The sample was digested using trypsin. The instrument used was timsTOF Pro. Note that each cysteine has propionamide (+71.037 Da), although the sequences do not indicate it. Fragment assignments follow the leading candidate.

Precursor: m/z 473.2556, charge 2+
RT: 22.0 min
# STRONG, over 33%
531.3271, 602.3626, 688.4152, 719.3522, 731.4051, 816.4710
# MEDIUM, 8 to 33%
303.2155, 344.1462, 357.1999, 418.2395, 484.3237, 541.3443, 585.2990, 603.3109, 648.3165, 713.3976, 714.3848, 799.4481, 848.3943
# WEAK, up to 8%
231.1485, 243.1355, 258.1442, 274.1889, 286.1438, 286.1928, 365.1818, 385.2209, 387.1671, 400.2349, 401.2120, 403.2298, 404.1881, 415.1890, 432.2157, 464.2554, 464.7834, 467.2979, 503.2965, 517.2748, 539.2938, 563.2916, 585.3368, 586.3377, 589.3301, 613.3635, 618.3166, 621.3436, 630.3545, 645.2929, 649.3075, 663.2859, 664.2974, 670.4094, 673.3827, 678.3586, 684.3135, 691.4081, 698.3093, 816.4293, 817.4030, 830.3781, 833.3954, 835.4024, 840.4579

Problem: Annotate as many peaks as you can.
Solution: 303.2155 (y2 +RK), 418.2395 (y3 +D), 531.3271 (y4 +L), 602.3626 (y5 +A), 731.4051 (y6 +E), 344.1462 (b3 +DVE), 415.1890 (b4 +A), 286.1928 (y2-NH3), 400.2349 (y3-H2O), 401.2120 (y3-NH3), 585.3368 (y5-NH3), 713.3976 (y6-H2O), 714.3848 (y6-NH3), 357.1999 (y6-H2O++), 464.2554 (parent-H2O++), 385.2209 (internal LDR)

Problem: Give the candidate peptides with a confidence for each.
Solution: DVEALDRK
Confidence: 99%